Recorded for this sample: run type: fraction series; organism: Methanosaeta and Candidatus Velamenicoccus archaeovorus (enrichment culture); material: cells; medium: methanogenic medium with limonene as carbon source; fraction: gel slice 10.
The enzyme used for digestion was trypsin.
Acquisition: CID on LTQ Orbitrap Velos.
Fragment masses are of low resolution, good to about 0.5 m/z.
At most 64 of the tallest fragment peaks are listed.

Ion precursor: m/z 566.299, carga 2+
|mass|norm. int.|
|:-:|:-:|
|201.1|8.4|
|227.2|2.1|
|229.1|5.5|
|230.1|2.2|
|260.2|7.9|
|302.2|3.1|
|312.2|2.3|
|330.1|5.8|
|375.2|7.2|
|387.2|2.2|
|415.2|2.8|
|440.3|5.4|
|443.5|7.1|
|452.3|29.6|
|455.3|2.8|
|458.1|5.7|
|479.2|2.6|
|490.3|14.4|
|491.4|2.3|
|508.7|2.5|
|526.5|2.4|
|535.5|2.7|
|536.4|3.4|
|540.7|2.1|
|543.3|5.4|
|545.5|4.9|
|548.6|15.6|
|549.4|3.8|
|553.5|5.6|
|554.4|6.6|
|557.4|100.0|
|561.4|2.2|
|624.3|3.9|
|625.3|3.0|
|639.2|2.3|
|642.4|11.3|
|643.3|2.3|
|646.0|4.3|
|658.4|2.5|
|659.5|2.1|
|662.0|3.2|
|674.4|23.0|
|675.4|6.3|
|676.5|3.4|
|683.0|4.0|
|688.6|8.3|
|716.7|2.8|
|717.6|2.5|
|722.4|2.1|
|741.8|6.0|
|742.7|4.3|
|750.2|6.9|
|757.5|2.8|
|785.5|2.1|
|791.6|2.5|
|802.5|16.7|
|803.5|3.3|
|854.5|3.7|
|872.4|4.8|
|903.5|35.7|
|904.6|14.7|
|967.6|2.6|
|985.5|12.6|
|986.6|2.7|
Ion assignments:
- y2, 260.2
- y3, 375.2
- y4, 490.3
- y6, 674.4
- y7, 802.5
- y8, 903.5
- y8(2+), 452.3
- b2, 229.1
- b3, 330.1
- b6, 642.4
- b7, 757.5
- b8, 872.4
- b9, 985.5
- y7-17, 785.5
- b3-18, 312.2
- b4-18, 440.3
- b6-18, 624.3
- b8-18, 854.5
- b9-18, 967.6
- a2, 201.1
- a3, 302.2
- p-18(2+), 557.4
- y4 isotope, 491.4
- b6 isotope, 643.3
- y6 isotope, 675.4
- y7 isotope, 803.5
- y8 isotope, 904.6
- b9 isotope, 986.6
Plausible peptides:
  DLTQLADDIK [0.99]
Modifications: none; Calculated mass: 1130.5819 Da; Share of listed intensity explained: 70%; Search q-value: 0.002; Precursor neutral mass: 1130.583 Da